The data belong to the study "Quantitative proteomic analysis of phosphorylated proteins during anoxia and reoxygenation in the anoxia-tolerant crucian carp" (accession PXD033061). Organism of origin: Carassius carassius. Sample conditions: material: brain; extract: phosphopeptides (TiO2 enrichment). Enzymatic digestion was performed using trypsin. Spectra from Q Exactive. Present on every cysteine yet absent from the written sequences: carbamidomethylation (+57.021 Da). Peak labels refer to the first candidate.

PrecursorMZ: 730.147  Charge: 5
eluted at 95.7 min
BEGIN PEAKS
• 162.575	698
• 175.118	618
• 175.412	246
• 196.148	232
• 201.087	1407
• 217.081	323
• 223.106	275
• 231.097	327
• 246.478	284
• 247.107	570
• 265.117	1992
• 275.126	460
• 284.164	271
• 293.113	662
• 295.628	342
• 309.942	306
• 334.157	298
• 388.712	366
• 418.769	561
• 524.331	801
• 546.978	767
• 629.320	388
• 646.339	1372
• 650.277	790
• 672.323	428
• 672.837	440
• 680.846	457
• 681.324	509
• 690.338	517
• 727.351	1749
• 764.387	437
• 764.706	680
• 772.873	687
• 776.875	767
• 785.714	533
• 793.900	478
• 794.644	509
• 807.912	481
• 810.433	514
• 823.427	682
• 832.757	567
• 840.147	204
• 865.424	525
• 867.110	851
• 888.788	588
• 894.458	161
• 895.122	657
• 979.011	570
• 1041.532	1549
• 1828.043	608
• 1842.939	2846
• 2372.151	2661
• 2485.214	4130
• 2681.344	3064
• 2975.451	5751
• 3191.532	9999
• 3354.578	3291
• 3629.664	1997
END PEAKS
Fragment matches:
y1: 175.12
internal EA: 201.09
internal SE: 217.08
a2: 265.12
internal HH: 275.13
b2: 293.11
y6^2+: 388.71
y4: 524.33
y10^2+: 646.34
y13^2+: 807.91
y14^2+: 865.42
y8: 1041.53
y15: 1842.94
y25: 2975.45
y27: 3191.53
y28: 3354.58
ID: EYYSEADASHCIHQILDSVHHIHQHDIVHR
Est. probability: 90%
Calculated monoisotopic mass: 3645.6920 Da
Explained intensity: 51%
Precursor neutral mass: 3645.699 Da
Residues whose order the peaks leave open: E1-Y2, S4-E5, A6-I15, S18-H20, H21-I22, H23-Q24, H25-D26, I27-H29